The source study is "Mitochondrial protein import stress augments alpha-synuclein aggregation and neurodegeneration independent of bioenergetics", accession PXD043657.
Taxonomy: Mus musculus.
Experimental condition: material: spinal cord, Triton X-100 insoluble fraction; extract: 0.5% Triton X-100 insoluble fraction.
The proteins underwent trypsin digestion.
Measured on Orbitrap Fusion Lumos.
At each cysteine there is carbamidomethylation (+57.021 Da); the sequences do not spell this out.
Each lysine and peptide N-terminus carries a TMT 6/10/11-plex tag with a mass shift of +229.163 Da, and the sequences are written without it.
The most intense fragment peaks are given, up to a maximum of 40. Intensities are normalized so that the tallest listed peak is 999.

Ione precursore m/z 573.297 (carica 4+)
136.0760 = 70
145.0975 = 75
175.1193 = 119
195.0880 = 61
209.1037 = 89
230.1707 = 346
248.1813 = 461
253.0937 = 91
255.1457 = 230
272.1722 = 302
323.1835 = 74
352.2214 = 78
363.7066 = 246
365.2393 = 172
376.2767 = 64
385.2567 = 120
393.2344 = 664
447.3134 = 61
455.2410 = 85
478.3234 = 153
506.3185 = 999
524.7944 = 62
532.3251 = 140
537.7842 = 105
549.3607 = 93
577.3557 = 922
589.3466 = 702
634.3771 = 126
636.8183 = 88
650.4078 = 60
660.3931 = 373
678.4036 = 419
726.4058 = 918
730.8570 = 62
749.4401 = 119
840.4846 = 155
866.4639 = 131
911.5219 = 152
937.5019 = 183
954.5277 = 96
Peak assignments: 175.1193 [y1 +R]; 272.1722 [y2 +P]; 385.2567 [y3 +L]; 532.3251 [y4 +F]; 589.3466 [y5 +G]; 726.4058 [y6 +H]; 363.7066 [y6++]; 954.5277 [y8 +AR(+0.98)]; 393.2344 [b1 +Y]; 506.3185 [b2 +L]; 577.3557 [b3 +A]; 678.4036 [b4 +T]; 749.4401 [b5 +A]; 255.1457 [y2-NH3]; 866.4639 [y7-NH3]; 537.7842 [y9-NH3++]; 660.3931 [b4-H2O]; 365.2393 [a1]; 478.3234 [a2]; 549.3607 [a3]; 650.4078 [a4]; 195.0880 [internal HG]; 209.1037 [internal HA]; 253.0937 [internal DH]; 455.2410 [internal HGFL]; 136.0760 [immonium Y]; 230.1707 [cleaved tag]
Candidates: {"YLATASTM(+15.99)DHAR(+0.98)HGFLPR": "85%"}
Modified residues: oxidation on M8 and citrullination on R12
Formula: C98[13C]4H157N28[15N]O29S
Matched intensity: 83%
Bonds covered: 12 of 17
Protein: Myelin basic protein (Mbp, P04370)
Organism: Mus musculus
Precursor neutral mass: 2289.159 Da